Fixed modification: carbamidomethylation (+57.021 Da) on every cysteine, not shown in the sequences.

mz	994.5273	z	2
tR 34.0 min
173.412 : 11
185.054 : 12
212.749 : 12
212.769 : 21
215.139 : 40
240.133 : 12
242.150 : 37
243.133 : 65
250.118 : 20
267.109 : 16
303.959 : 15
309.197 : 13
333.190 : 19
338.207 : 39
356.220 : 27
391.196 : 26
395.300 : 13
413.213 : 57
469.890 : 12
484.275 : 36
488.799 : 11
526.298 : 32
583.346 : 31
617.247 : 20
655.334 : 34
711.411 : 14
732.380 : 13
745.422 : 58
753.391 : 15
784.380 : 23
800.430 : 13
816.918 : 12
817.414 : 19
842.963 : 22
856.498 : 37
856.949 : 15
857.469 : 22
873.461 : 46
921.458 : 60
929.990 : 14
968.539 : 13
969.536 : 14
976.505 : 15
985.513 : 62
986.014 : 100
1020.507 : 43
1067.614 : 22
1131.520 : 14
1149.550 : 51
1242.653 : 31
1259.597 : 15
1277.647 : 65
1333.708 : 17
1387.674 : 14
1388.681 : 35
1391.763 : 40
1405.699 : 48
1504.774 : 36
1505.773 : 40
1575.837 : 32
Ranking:
#1 EIIQVQKEVHEELHEK	near certain
Molecular formula: C87H142N24O29 | Matched intensity: 64% | Bond coverage: 13 of 15 | Source protein: Titin (Ttn, A2ASS6) | Protein's organism: Mus musculus
Labelled peaks: 215.14 a2, 242.15 IQ internal, 243.13 b2, 267.11 HE internal, 338.21 b3-18, 356.22 b3, 413.21 y3, 484.28 b4, 526.30 y4, 583.35 b5, 655.33 y5, 784.38 y6, 816.92 y13^2, 817.41 y13^2 13C, 856.95 b14^2, 873.46 y14^2, 968.54 b8, 969.54 b8 13C, 985.51 parent-18^2, 986.01 parent-17^2, 1020.51 y8, 1067.61 b9, 1149.55 y9, 1277.65 y10, 1333.71 b11, 1388.68 y11-17, 1405.70 y11, 1504.77 y12, 1505.77 y12 13C, 1575.84 b13

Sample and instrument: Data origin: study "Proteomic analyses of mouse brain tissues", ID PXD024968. Derived from Mus musculus. The sample was digested using trypsin. The mass spectrometer used was Q Exactive HF, with HCD as the fragmentation method.